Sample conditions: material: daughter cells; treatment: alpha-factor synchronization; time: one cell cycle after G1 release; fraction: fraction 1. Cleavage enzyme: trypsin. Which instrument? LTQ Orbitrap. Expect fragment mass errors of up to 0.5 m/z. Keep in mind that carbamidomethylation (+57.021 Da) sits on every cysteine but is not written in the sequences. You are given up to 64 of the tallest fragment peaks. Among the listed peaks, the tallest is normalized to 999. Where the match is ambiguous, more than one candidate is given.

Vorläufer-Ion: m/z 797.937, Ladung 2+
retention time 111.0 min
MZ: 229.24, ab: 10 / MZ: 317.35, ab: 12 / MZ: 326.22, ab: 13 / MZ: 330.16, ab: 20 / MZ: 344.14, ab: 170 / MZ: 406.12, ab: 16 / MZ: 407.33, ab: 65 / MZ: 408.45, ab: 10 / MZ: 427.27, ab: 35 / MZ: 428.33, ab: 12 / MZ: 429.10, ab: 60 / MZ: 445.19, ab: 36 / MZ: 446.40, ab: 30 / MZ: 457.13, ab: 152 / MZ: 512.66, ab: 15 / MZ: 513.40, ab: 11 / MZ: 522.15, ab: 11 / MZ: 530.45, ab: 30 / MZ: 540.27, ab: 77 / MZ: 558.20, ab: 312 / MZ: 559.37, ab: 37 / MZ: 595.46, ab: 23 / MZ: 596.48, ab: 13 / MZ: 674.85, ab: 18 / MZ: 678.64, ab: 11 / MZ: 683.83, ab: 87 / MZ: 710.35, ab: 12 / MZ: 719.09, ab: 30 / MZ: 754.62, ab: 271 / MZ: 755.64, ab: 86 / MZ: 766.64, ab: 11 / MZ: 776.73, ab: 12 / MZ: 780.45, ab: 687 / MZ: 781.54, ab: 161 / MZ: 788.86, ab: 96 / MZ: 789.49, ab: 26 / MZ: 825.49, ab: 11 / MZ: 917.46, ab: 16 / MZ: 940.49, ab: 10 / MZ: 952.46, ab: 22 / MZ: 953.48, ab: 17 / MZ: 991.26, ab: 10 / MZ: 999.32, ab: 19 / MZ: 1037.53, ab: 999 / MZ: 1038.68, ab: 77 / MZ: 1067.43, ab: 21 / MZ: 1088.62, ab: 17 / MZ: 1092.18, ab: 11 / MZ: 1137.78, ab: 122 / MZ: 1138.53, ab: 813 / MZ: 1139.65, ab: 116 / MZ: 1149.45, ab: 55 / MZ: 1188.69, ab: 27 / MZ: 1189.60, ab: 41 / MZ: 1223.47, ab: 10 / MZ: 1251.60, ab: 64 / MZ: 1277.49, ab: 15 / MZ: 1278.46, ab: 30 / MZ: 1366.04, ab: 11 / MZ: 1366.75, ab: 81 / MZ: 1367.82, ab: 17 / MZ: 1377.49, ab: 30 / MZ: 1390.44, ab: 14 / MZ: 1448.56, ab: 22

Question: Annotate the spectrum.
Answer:
m/z 1037.53: y9
m/z 1138.53: y10
m/z 1251.60: y11
m/z 1366.75: y12
m/z 683.83: y12^2
m/z 344.14: b3
m/z 457.13: b4
m/z 558.20: b5
m/z 540.27: b5-18
m/z 429.10: a4
m/z 788.86: precursor-18^2
m/z 559.37: b5 M+1
m/z 1038.68: y9 M+1
m/z 1139.65: y10 M+1
m/z 1367.82: y12 M+1

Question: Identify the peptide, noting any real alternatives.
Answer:
* DIDITPDFLIEVAK(+6.02) (0.99)

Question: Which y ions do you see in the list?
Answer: y9, y10, y11 and y12.

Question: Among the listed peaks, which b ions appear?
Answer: b3, b4 and b5.

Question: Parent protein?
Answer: tRNA (guanosine(18)-2'-O)-methyltransferase (TRM3, Q07527), residues 599 to 612.

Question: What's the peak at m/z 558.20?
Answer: The annotation at m/z 558.20 is b5, which stands for the first 5 residues (DIDIT), charge 1+.